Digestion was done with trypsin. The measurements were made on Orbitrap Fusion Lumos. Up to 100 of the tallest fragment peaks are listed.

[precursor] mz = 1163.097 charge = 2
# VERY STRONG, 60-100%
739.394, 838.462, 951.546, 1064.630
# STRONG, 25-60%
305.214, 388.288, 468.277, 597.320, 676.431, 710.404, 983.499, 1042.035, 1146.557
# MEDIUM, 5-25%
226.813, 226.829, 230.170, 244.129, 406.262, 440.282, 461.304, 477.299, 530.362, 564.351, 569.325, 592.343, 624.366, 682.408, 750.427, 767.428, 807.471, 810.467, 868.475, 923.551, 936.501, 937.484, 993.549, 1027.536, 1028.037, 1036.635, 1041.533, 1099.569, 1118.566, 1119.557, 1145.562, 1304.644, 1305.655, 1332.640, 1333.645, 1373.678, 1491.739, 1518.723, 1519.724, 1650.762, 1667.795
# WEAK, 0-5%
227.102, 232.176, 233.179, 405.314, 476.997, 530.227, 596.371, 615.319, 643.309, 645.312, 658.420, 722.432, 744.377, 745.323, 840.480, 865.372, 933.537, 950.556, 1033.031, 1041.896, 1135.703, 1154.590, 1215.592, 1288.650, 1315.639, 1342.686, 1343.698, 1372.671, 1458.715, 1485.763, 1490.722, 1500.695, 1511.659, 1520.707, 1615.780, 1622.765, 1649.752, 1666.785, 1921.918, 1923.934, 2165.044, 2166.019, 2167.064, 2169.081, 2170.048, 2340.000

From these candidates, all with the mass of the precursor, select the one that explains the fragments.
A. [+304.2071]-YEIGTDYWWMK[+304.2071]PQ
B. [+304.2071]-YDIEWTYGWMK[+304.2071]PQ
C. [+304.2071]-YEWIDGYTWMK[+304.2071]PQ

The answer is [+304.2071]-YEIGTDYWWMK[+304.2071]PQ, option A. How many b and y ions does each candidate match? 17 for A, 9 for B and 10 for C.

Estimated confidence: 99%
Explained peaks: b2 = 597.320; cleaved tag = 305.214; b6 = 983.499; b7 = 1146.557; b1 = 468.277; y3 = 676.431; b3 = 710.404; b8 isotope = 1333.645; b8 = 1332.640; y4 = 807.471; b9 isotope = 1519.724; b11 2+ = 1041.533; y5 = 993.549; a1 = 440.282; int. WMK[+304.2071] = 750.427; y2 = 244.129; a8 isotope = 1305.655; a8 = 1304.644; b4 = 767.428; b9 = 1518.723; b5 = 868.475; a2 = 569.325; a3 = 682.408; a7 = 1118.566; a9 = 1490.722; precursor-NH3 2+ = 1154.590; b10 = 1649.752; y10 = 1615.780; b11-NH3 2+ = 1033.031; y7 isotope = 1343.698; y3-H2O = 658.420; y2-NH3 = 227.102; y7 = 1342.686; a5 = 840.480